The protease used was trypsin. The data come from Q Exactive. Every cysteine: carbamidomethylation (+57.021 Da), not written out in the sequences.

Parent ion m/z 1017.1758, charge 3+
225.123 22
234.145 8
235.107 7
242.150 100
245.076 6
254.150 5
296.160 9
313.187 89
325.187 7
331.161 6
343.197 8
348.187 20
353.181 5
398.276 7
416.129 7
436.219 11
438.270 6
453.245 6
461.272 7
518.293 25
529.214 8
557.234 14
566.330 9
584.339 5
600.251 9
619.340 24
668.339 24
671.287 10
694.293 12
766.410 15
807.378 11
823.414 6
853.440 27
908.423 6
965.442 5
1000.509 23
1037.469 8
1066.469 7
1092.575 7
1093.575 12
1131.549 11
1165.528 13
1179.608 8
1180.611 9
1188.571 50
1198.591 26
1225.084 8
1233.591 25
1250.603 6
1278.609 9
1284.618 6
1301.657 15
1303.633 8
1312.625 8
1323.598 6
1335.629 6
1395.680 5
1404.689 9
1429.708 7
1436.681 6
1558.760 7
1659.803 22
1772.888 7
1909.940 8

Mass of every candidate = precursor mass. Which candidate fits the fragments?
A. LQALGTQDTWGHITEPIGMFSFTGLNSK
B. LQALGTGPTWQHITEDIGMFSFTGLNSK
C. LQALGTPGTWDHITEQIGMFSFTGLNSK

Answer: C (LQALGTPGTWDHITEQIGMFSFTGLNSK). Matched b and y ion counts: 17 for A, 17 for B and 22 for C.

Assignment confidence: firm, 99%
Peak identities: [(234.145, "y2"), (348.187, "y3"), (461.272, "y4"), (518.293, "y5"), (619.340, "y6"), (766.410, "y7"), (853.440, "y8"), (1000.509, "y9"), (1131.549, "y10"), (1188.571, "y11"), (1301.657, "y12"), (1429.708, "y13"), (1558.760, "y14"), (1659.803, "y15"), (1772.888, "y16"), (1909.940, "y17"), (1233.591, "y22 2+"), (1312.625, "y24 2+"), (1404.689, "y26 2+"), (242.150, "b2"), (313.187, "b3"), (584.339, "b6"), (331.161, "y3-NH3"), (1284.618, "y12-NH3"), (1225.084, "y22-NH3 2+"), (1395.680, "y26-H2O 2+"), (225.123, "b2-NH3"), (296.160, "b3-NH3"), (566.330, "b6-H2O"), (235.107, "int. FS"), (343.197, "int. ALGT"), (557.234, "int. PGTWD"), (694.293, "int. PGTWDH")]